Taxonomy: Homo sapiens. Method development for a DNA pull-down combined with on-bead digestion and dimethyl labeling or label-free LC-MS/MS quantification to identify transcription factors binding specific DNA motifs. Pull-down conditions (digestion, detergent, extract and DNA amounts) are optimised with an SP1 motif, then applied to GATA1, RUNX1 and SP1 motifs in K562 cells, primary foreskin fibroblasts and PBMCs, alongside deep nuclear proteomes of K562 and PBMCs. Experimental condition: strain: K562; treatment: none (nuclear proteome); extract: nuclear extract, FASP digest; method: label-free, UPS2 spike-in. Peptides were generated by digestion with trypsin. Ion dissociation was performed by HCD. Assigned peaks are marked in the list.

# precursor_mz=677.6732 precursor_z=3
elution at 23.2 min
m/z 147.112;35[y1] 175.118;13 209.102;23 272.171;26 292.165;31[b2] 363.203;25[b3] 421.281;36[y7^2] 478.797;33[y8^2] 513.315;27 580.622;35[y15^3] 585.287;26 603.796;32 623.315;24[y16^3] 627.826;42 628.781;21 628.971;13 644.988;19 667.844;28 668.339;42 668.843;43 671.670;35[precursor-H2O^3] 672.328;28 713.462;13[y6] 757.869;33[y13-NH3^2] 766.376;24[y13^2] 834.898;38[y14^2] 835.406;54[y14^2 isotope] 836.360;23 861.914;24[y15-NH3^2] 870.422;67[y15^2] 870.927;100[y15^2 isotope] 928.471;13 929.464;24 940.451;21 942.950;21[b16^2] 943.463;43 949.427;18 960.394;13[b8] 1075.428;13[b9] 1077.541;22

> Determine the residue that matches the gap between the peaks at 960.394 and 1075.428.
The gap is 115.034, which matches aspartate (D), residue mass 115.027.

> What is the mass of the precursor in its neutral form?
Subtract 1.00728 from the m/z and multiply the result by 3: 2029.998 Da.

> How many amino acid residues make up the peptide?
17 residues.

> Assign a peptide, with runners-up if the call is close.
{"YKAHQC[Carbamidomethyl]GDDDKTRPLVK": "confident"}